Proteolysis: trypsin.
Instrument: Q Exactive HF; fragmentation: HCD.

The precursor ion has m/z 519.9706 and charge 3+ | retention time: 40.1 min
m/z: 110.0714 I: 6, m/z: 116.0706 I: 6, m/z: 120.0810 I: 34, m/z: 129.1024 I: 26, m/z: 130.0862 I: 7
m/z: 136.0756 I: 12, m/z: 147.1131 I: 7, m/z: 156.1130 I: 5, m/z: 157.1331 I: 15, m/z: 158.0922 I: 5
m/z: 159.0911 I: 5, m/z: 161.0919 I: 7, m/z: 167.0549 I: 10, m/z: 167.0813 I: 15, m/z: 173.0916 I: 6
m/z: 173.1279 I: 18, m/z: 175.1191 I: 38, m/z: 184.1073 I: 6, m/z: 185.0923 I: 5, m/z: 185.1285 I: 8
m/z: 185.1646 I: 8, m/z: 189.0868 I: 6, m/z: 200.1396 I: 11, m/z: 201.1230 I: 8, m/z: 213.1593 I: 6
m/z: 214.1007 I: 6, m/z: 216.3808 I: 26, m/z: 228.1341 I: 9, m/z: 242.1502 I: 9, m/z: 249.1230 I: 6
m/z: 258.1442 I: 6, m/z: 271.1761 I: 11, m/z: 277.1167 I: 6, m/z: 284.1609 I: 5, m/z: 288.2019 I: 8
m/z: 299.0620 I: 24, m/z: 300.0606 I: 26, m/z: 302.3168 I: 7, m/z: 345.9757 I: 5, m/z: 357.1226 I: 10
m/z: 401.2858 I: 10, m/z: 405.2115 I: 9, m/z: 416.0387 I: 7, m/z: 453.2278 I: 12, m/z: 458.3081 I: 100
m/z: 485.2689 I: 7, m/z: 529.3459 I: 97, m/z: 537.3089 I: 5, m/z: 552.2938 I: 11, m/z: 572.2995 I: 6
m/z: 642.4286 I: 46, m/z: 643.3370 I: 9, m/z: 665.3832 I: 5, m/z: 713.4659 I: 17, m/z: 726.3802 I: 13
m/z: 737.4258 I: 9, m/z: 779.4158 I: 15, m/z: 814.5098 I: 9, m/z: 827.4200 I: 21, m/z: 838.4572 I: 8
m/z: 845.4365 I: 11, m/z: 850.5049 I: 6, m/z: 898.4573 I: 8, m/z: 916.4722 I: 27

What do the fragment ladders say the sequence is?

The 3+ precursor at m/z 519.9706 corresponds to a neutral mass of 1556.890 Da.

y fragments, read from the C-terminus, starting with one water and one proton (19.018):
y1 175.1191: +156.1013 = R
y2 288.2019: +113.0828 = L/I
y3 401.2858: +113.0839 = L/I
y4 458.3081: +57.0223 = G
y5 529.3459: +71.0378 = A
y6 642.4286: +113.0827 = L/I
y7 713.4659: +71.0373 = A
y8 814.5098: +101.0439 = T
Step from the last y ion to MH+: 743.39 = unidentified residues

Beginning at a proton (1.007), read the b ions from the N-terminus:
b2 258.1442: +257.1369 = possibly E + K, or R + T (order not shown)
b4 485.2689: +227.1247 = possibly A + R, or L/I + N, or Q + V (order not shown)
b5 572.2995: +87.0306 = S
b6 643.3370: +71.0375 = A
b8 845.4365: +202.0995 = possibly T + T
b9 916.4722: +71.0357 = A

Given the precursor mass, the b ion at 643.3370 and the y ion at 814.5098 break bonds that are 101.06 apart: T

From these steps alone: [gap 257.1369][gap 227.1247]SATTALAGLLR. Mass does not tell L from I, so L stands for either.

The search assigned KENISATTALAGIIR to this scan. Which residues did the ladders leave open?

Gap 257.1369 -> KE (257.138)
Gap 227.1247 -> NI (227.127)
Calculated mass 1556.889 Da; observed 1556.890 Da.

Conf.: almost certain, 99%
Ion assignments:
mz,ion
157.1331,int(AL-CO)
158.0922,y1-NH3
173.0916,int(AT)
173.1279,int(IS-CO)
175.1191,y1
185.1285,int(AL)
200.1396,int(NI-CO)
201.1230,int(IS)
228.1341,int(NI)
242.1502,int(LAG)
258.1442,b2
271.1761,y2-NH3
288.2019,y2
401.2858,y3
458.3081,y4
485.2689,b4
529.3459,y5
537.3089,y11++
572.2995,b5
642.4286,y6
643.3370,b6
713.4659,y7
726.3802,b7-H2O
814.5098,y8
827.4200,b8-H2O
845.4365,b8
898.4573,b9-H2O
916.4722,b9